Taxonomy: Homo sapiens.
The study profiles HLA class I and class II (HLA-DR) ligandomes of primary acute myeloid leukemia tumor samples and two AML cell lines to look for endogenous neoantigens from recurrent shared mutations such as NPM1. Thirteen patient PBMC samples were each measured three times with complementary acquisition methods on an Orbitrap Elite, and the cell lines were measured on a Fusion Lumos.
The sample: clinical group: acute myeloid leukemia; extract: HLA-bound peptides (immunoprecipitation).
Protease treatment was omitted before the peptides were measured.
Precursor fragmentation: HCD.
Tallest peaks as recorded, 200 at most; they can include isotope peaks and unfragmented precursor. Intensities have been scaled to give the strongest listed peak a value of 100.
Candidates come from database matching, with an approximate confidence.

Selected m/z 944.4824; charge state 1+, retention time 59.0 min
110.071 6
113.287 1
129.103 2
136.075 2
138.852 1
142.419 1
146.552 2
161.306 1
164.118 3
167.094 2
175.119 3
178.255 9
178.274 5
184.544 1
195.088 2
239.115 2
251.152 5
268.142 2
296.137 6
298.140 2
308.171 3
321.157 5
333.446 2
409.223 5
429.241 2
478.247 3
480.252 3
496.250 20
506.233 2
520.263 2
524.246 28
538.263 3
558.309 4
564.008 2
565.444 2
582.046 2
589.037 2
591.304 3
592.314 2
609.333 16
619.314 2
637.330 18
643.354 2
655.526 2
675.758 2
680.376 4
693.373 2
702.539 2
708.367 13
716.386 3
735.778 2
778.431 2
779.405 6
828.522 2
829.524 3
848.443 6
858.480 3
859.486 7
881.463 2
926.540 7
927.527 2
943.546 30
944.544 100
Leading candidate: VETGHLAAF, probability 98%
Mods: none
Molecular formula: C43H65N11O13
Matched intensity: 32%
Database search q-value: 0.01
Protein's organism: Homo sapiens
Fragment annotation:
b5: 524.246
a5: 496.250
b6: 637.330
a6: 609.333
b7: 708.367
b8: 779.405
TGH internal: 296.137
imm(H): 110.071
y5: 558.309
a7: 680.376
GHL internal: 308.171
b5-H2O: 506.233